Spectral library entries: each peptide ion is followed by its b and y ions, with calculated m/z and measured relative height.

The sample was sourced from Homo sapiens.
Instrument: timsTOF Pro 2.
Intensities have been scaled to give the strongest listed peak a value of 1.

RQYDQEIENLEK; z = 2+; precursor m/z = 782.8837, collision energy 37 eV
503.28: 0.68 [y4]
563.26: 1.00 [b4]
632.32: 0.50 [y5]
691.32: 0.21 [b5]
1062.49: 0.31 [b8]
1289.61: 0.24 [b10]

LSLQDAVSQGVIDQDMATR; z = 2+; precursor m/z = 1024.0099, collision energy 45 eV
347.20: 0.37 [y3]
442.27: 0.42 [b4]
478.24: 0.42 [y4]
557.29: 0.84 [b5]
593.27: 0.57 [y5]
628.33: 0.27 [b6]
721.33: 0.68 [y6]
727.40: 0.89 [b7]
814.43: 0.66 [b8]
836.36: 0.69 [y7]
942.49: 0.40 [b9]
949.44: 0.51 [y8]
999.51: 0.58 [b10]
1048.51: 0.39 [y9]
1098.58: 0.42 [b11]
1105.53: 1.00 [y10]
1211.66: 0.52 [b12]
1233.59: 0.46 [y11]
1320.62: 0.64 [y12]
1419.69: 0.56 [y13]
1454.75: 0.57 [b14]
1605.75: 0.52 [y15]

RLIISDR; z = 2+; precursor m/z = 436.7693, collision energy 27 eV
490.26: 0.61 [y4]
496.36: 0.22 [b4]
583.39: 1.00 [b5]
603.35: 0.37 [y5]
698.42: 0.70 [b6]
716.43: 0.56 [y6]

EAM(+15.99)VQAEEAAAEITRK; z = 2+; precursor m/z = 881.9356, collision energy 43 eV
348.12: 1.00 [b3]
447.19: 0.66 [b4]
646.29: 0.58 [b6]
646.39: 0.54 [y5]
788.46: 0.46 [y7]
859.50: 0.53 [y8]
904.37: 0.68 [b8]
988.54: 0.46 [y9]
1046.45: 0.69 [b10]
1117.58: 0.93 [y10]
1188.62: 0.29 [y11]
1316.68: 0.62 [y12]
1415.75: 0.67 [y13]

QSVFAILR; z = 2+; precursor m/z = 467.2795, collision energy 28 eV
401.29: 1.00 [y3]
462.23: 0.67 [b4]
472.32: 0.89 [y4]
619.39: 1.00 [y5]
718.46: 0.89 [y6]
805.49: 0.83 [y7]

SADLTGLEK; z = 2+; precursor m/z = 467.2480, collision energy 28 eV
274.10: 0.38 [b3]
446.26: 0.55 [y4]
547.31: 0.67 [y5]
658.34: 0.06 [b7]
660.39: 1.00 [y6]
775.42: 0.75 [y7]
846.46: 0.29 [y8]

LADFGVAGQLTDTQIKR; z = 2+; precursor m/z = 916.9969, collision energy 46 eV
300.16: 0.88 [b3]
303.21: 0.55 [y2]
416.30: 0.75 [y3]
504.25: 1.00 [b5]
603.31: 0.36 [b6]
645.40: 0.14 [y5]
674.35: 0.39 [b7]
731.37: 0.63 [b8]
859.43: 0.58 [b9]
861.48: 0.58 [y7]
972.51: 0.35 [b10]
974.56: 0.65 [y8]
1102.62: 0.07 [y9]
1159.64: 0.30 [y10]
1230.68: 0.83 [y11]
1329.75: 0.17 [y12]
1386.77: 0.47 [y13]
1648.87: 0.23 [y15]

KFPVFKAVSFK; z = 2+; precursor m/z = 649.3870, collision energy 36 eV
276.17: 0.64 [b2]
381.21: 0.42 [y3]
472.29: 0.55 [b4]
480.28: 0.62 [y4]
551.32: 0.39 [y5]
619.36: 0.29 [b5]
679.41: 0.75 [y6]
826.48: 0.75 [y7]
917.56: 0.64 [b8]
925.55: 0.70 [y8]
1004.59: 0.41 [b9]
1022.60: 1.00 [y9]
1169.67: 0.30 [y10]

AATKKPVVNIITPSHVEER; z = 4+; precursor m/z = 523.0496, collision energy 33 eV
378.69: 0.54 [y6^2]
427.21: 1.00 [y7^2]
433.20: 0.51 [y3]
477.74: 0.86 [y8^2]
500.32: 0.46 [b5]
532.27: 0.51 [y4]
534.28: 0.58 [y9^2]
597.37: 0.27 [b6]
669.33: 0.48 [y5]
697.38: 0.59 [y12^2]
756.36: 0.41 [y6]
795.51: 0.43 [b8]
853.42: 0.59 [y7]
909.55: 0.28 [b9]
954.46: 0.85 [y8]
1022.64: 0.40 [b10]
1067.55: 0.25 [y9]
1135.72: 0.31 [b11]
1492.81: 0.35 [y13]

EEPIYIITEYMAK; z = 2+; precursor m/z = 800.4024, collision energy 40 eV
356.15: 0.37 [b3]
632.29: 0.57 [b5]
641.30: 1.00 [y5]
742.34: 0.57 [y6]
855.43: 0.59 [y7]
959.51: 0.29 [b8]
968.51: 0.98 [y8]
1131.58: 0.65 [y9]
1244.66: 0.44 [y10]
1341.71: 0.89 [y11]

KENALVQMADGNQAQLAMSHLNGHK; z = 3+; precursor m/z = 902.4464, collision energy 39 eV
341.19: 0.55 [y3]
396.71: 0.82 [y7^2]
455.24: 0.73 [y4]
497.75: 0.70 [y9^2]
554.29: 0.98 [y10^2]
655.38: 0.56 [b6]
700.34: 1.00 [b13^2]
783.44: 0.78 [b7]
792.41: 0.65 [y7]
799.88: 1.00 [b15^2]
803.40: 0.66 [y15^2]
891.94: 0.83 [b17^2]
896.43: 0.47 [y17^2]
914.48: 0.59 [b8]
923.45: 0.30 [y8]
994.49: 0.45 [y9]
1075.52: 0.89 [y20^2]
1100.54: 0.66 [b10]
1107.57: 0.39 [y10]
1126.05: 0.41 [b21^2]
1132.06: 0.94 [y21^2]
1157.56: 0.31 [b11]
1183.07: 0.35 [b22^2]
1235.63: 0.70 [y11]

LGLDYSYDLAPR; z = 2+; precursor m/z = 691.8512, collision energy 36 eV
284.20: 0.22 [b3]
343.21: 1.00 [y3]
399.22: 0.63 [b4]
456.29: 0.51 [y4]
562.29: 0.32 [b5]
571.32: 0.38 [y5]
734.38: 0.37 [y6]
821.42: 0.44 [y7]
927.41: 0.60 [b8]
984.48: 0.73 [y8]
1040.49: 0.59 [b9]
1099.51: 0.51 [y9]
1212.59: 0.49 [y10]
1269.61: 0.56 [y11]

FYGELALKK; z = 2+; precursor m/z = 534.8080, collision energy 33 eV
275.21: 0.58 [y2]
311.14: 0.49 [b2]
388.29: 1.00 [y3]
459.33: 0.49 [y4]
497.20: 0.58 [b4]
572.41: 0.58 [y5]
681.32: 0.51 [b6]
701.46: 0.64 [y6]
758.48: 0.80 [y7]
794.41: 0.35 [b7]
921.54: 0.46 [y8]

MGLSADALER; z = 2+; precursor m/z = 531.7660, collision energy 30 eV
417.25: 0.70 [y3]
488.28: 0.52 [y4]
575.25: 0.41 [b6]
603.31: 0.47 [y5]
646.29: 0.34 [b7]
674.35: 1.00 [y6]
761.38: 0.80 [y7]
874.46: 0.44 [y8]
931.48: 0.89 [y9]